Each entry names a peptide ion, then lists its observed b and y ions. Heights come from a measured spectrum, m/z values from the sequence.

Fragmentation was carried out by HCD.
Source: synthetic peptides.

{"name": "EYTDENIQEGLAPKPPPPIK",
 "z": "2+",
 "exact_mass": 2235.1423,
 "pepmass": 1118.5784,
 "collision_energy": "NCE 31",
 "mz": [1727.97, 1598.93, 1484.88, 1371.80, 1363.60, 1292.56, 1243.74, 1122.46, 1114.70, 1057.68, 993.42, 972.53, 944.59, 873.56, 865.36, 799.97, 776.50, 752.27, 742.95, 686.40, 648.41, 638.23, 551.36, 509.19, 454.30, 394.16, 357.25, 293.11, 147.11],
 "i": [2, 4, 5, 23, 2, 2, 20, 3, 27, 4, 3, 3, 26, 36, 13, 2, 3, 10, 2, 2, 100, 6, 22, 7, 32, 2, 7, 5, 3],
 "annotation": ["y(16)+", "y(15)+", "y(14)+", "y(13)+", "b(12)+", "b(11)+", "y(12)+", "b(9)+", "y(11)+", "y(10)+", "b(8)+", "y(18)++", "y(9)+", "y(8)+", "b(7)+", "y(15)++", "y(7)+", "b(6)+", "y(14)++", "y(13)++", "y(6)+", "b(5)+", "y(5)+", "b(4)+", "y(4)+", "b(3)+", "y(3)+", "b(2)+", "y(1)+"]}

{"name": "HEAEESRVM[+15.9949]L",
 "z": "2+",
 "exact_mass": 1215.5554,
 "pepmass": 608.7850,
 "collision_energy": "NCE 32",
 "mz": [1079.50, 950.46, 879.42, 750.38, 621.34, 543.24, 420.19, 338.15, 279.14, 267.11],
 "i": [54, 100, 16, 10, 15, 12, 6, 12, 8, 97],
 "annotation": ["y(9)+", "y(8)+", "y(7)+", "y(6)+", "y(5)+", "b(9)++", "b(7)++", "b(3)+", "y(2)+", "b(2)+"]}

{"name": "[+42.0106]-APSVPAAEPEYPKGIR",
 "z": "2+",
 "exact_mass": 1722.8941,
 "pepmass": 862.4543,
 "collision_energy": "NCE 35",
 "mz": [1513.80, 1426.77, 1327.70, 1230.65, 1159.61, 1088.57, 959.53, 862.48, 805.93, 733.44, 664.35, 615.83, 580.31, 570.37, 480.27, 397.21, 345.22, 298.14, 211.11, 175.12],
 "i": [2, 2, 100, 7, 10, 8, 63, 2, 1, 14, 14, 2, 2, 10, 6, 1, 2, 10, 6, 3],
 "annotation": ["y(14)+", "y(13)+", "y(12)+", "y(11)+", "y(10)+", "y(9)+", "y(8)+", "y(7)+", "y(15)++", "y(6)+", "y(12)++", "y(11)++", "y(10)++", "y(5)+", "y(8)++", "b(4)+", "y(3)+", "b(3)+", "b(2)+", "y(1)+"]}

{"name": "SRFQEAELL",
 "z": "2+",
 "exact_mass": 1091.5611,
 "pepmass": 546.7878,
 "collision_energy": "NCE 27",
 "mz": [961.47, 848.39, 719.35, 648.31, 519.27, 481.24, 424.70, 360.18, 245.19, 244.14, 132.10],
 "i": [33, 100, 14, 10, 4, 5, 12, 5, 22, 2, 17],
 "annotation": ["b(8)+", "b(7)+", "b(6)+", "b(5)+", "b(4)+", "b(8)++", "b(7)++", "b(6)++", "y(2)+", "b(2)+", "y(1)+"]}

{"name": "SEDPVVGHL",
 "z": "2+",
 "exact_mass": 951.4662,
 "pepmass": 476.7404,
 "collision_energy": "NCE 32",
 "mz": [865.44, 736.40, 621.37, 528.23, 524.32, 429.16, 425.25, 368.70, 332.11, 326.18, 311.19, 269.16, 217.08, 132.10],
 "i": [1, 41, 100, 1, 29, 3, 66, 4, 31, 64, 48, 42, 90, 4],
 "annotation": ["y(8)+", "y(7)+", "y(6)+", "b(5)+", "y(5)+", "b(4)+", "y(4)+", "y(7)++", "b(3)+", "y(3)+", "y(6)++", "y(2)+", "b(2)+", "y(1)+"]}

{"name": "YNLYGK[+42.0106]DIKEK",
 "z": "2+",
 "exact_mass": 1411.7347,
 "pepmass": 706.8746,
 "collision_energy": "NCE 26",
 "mz": [1266.64, 1249.68, 1137.59, 1135.64, 1022.55, 1009.50, 896.41, 859.49, 802.47, 781.39, 632.36, 625.34, 611.28, 568.32, 554.26, 517.33, 511.78, 430.25, 404.25, 391.20, 278.11, 276.16, 147.11],
 "i": [6, 5, 1, 36, 78, 3, 5, 75, 9, 3, 12, 29, 1, 41, 5, 13, 9, 2, 13, 48, 100, 10, 7],
 "annotation": ["b(10)+", "y(10)+", "b(9)+", "y(9)+", "y(8)+", "b(8)+", "b(7)+", "y(7)+", "y(6)+", "b(6)+", "y(5)+", "y(10)++", "b(5)+", "y(9)++", "b(4)+", "y(4)+", "y(8)++", "y(7)++", "y(3)+", "b(3)+", "b(2)+", "y(2)+", "y(1)+"]}

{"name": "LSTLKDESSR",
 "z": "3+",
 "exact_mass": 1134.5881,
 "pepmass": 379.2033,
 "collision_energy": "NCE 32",
 "mz": [834.43, 721.35, 593.25, 511.76, 478.23, 468.24, 417.72, 361.18, 349.18, 262.15, 201.12, 175.12],
 "i": [19, 65, 100, 26, 39, 12, 15, 33, 18, 4, 7, 10],
 "annotation": ["y(7)+", "y(6)+", "y(5)+", "y(9)++", "y(4)+", "y(8)++", "y(7)++", "y(6)++", "y(3)+", "y(2)+", "b(2)+", "y(1)+"]}

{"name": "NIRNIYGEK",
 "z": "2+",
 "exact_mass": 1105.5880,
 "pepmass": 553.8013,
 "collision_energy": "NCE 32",
 "mz": [960.49, 879.47, 831.45, 774.43, 723.37, 611.36, 609.32, 498.28, 496.78, 496.24, 480.75, 440.24, 416.23, 384.24, 333.18, 306.18, 276.16, 228.13, 147.11],
 "i": [100, 15, 66, 61, 11, 51, 4, 19, 6, 33, 2, 4, 3, 11, 61, 4, 17, 7, 77],
 "annotation": ["b(8)+", "y(7)+", "b(7)+", "b(6)+", "y(6)+", "b(5)+", "y(5)+", "b(4)+", "y(8)++", "y(4)+", "b(8)++", "y(7)++", "b(7)++", "b(3)+", "y(3)+", "b(5)++", "y(2)+", "b(2)+", "y(1)+"]}

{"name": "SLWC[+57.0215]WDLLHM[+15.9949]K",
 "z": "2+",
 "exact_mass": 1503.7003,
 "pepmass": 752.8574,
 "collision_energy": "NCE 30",
 "mz": [1304.59, 1211.57, 1118.51, 1074.51, 961.42, 958.48, 848.34, 772.40, 733.31, 709.34, 657.38, 652.80, 559.76, 547.23, 544.29, 479.74, 431.21, 387.20, 294.15, 201.12, 147.11],
 "i": [32, 7, 90, 2, 5, 100, 6, 54, 4, 6, 39, 100, 31, 23, 31, 1, 80, 46, 60, 43, 11],
 "annotation": ["y(9)+", "b(9)+", "y(8)+", "b(8)+", "b(7)+", "y(7)+", "b(6)+", "y(6)+", "b(5)+", "y(10)++", "y(5)+", "y(9)++", "y(8)++", "b(4)+", "y(4)+", "y(7)++", "y(3)+", "b(3)+", "y(2)+", "b(2)+", "y(1)+"]}

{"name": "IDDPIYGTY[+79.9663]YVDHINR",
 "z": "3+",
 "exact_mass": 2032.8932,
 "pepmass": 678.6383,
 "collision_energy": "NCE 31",
 "mz": [1480.63, 1317.56, 1260.54, 1159.49, 960.91, 916.46, 903.40, 845.88, 797.36, 753.40, 740.82, 659.28, 654.33, 630.77, 580.25, 539.30, 441.20, 402.25, 344.15, 289.16, 229.12, 175.12],
 "i": [11, 24, 8, 9, 4, 16, 5, 39, 16, 13, 100, 67, 26, 16, 3, 29, 12, 9, 13, 8, 19, 14],
 "annotation": ["y(11)+", "y(10)+", "y(9)+", "y(8)+", "y(15)++", "y(7)+", "y(14)++", "y(13)++", "y(12)++", "y(6)+", "y(11)++", "y(10)++", "y(5)+", "y(9)++", "y(8)++", "y(4)+", "b(4)+", "y(3)+", "b(3)+", "y(2)+", "b(2)+", "y(1)+"]}

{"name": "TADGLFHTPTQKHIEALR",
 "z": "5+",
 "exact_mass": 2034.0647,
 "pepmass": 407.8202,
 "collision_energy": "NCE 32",
 "mz": [1192.68, 1095.63, 994.58, 866.52, 738.43, 715.90, 647.37, 621.67, 601.37, 596.84, 583.32, 564.32, 548.32, 526.62, 497.79, 488.28, 477.60, 433.76, 398.23, 369.72, 359.24, 301.19, 288.20, 175.12, 173.09],
 "i": [17, 5, 6, 22, 90, 11, 58, 11, 100, 75, 26, 7, 31, 18, 9, 84, 32, 11, 18, 67, 57, 6, 15, 50, 31],
 "annotation": ["y(10)+", "y(9)+", "y(8)+", "y(7)+", "y(6)+", "y(12)++", "y(11)++", "y(16)+++", "y(5)+", "y(10)++", "y(15)+++", "y(14)+++", "y(9)++", "y(13)+++", "y(8)++", "y(4)+", "y(12)+++", "y(7)++", "y(10)+++", "y(6)++", "y(3)+", "y(5)++", "y(2)+", "y(1)+", "b(2)+"]}

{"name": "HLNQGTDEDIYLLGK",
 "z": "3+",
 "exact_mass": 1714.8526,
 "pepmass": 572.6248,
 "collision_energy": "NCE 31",
 "mz": [1286.56, 1166.59, 1123.50, 1065.55, 1010.42, 950.52, 895.39, 821.48, 766.35, 706.45, 651.32, 593.37, 550.27, 493.25, 430.30, 383.68, 365.19, 353.73, 326.16, 317.22, 297.19, 275.64, 251.15, 247.13, 204.13, 147.11],
 "i": [6, 5, 15, 21, 49, 18, 7, 42, 27, 32, 17, 100, 32, 26, 44, 3, 19, 3, 8, 63, 3, 10, 27, 17, 67, 16],
 "annotation": ["b(11)+", "y(10)+", "b(10)+", "y(9)+", "b(9)+", "y(8)+", "b(8)+", "y(7)+", "b(7)+", "y(6)+", "b(6)+", "y(5)+", "b(5)+", "b(4)+", "y(4)+", "b(7)++", "b(3)+", "y(6)++", "b(6)++", "y(3)+", "y(5)++", "b(5)++", "b(2)+", "b(4)++", "y(2)+", "y(1)+"]}